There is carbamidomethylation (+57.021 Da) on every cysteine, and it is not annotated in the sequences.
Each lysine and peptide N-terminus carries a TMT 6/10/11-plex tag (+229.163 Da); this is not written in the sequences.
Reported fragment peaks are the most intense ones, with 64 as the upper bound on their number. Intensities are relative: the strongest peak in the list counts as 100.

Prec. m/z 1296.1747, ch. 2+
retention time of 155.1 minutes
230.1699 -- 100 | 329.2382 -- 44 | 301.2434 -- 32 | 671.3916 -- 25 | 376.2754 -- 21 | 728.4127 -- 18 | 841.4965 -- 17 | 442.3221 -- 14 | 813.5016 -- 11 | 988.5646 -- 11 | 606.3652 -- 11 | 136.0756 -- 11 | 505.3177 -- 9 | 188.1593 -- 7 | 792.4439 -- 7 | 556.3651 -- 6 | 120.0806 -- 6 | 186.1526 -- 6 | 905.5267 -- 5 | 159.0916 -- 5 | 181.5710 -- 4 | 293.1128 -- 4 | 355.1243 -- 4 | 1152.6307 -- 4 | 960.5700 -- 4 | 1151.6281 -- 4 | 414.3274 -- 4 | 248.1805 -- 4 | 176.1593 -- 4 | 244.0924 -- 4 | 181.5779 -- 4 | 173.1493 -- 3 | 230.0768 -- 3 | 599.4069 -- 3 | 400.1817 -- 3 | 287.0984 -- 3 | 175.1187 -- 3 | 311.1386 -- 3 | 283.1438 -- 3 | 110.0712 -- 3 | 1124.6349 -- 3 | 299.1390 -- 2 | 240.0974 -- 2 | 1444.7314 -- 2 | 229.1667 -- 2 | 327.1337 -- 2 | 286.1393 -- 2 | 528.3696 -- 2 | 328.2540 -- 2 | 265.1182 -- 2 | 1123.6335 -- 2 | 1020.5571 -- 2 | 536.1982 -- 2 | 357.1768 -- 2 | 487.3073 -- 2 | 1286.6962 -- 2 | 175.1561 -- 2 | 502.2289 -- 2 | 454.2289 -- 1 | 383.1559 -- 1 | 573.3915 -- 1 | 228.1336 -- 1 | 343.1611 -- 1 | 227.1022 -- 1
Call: VINDGLFYYEQDLWTEK
Match probability: 99%
Alternatives: -
Mods: only the fixed ones; Elemental formula: C116[13C]8H181N23[15N]2O35; Calculated mass: 2590.3361 Da; Share of listed intensity explained: 87%; Bonds covered: 14 of 16; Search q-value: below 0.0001; Stretches of unproven order: Y9-Q11
Peak labels: F immonium 120.0806, Y immonium 136.0756, W immonium 159.0916, int(IN) 228.1336, int(ND) 230.0768, intact tag 230.1699, int(QD) 244.0924, int(YE-CO) 265.1182, int(FY-CO) 283.1438, int(DGL) 286.1393, int(NDG) 287.0984, int(YE) 293.1128, int(YY-CO) 299.1390, a1+ 301.2434, int(FY) 311.1386, int(YY) 327.1337, b1+ 329.2382, int(IND) 343.1611, int(QDL) 357.1768, y1+ 376.2754, int(INDG) 400.1817, a2+ 414.3274, b2+ 442.3221, y2-H2O+ 487.3073, y2+ 505.3177, a3+ 528.3696, int(YEQD) 536.1982, b3+ 556.3651, y3+ 606.3652, b4+ 671.3916, b5+ 728.4127, y4+ 792.4439, a6+ 813.5016, b6+ 841.4965, y5+ 905.5267, a7+ 960.5700, b7+ 988.5646, y6+ 1020.5571, a8+ 1123.6335, a8+ M+1 1124.6349, b8+ 1151.6281, b8+ M+1 1152.6307

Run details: Material from Mus musculus was analysed. Sample conditions: strain: C57BL/6J background; material: hippocampus; time: postnatal day 20; extract: total proteome (phospho-enrichment flow-through), high-pH reversed-phase fraction; tmt mix: 5 control and 5 Ndr1/2 double knockout hippocampi; fraction: high-pH fraction 4. The digesting enzyme was trypsin. Acquisition details: instrument Orbitrap Eclipse, fragmentation HCD.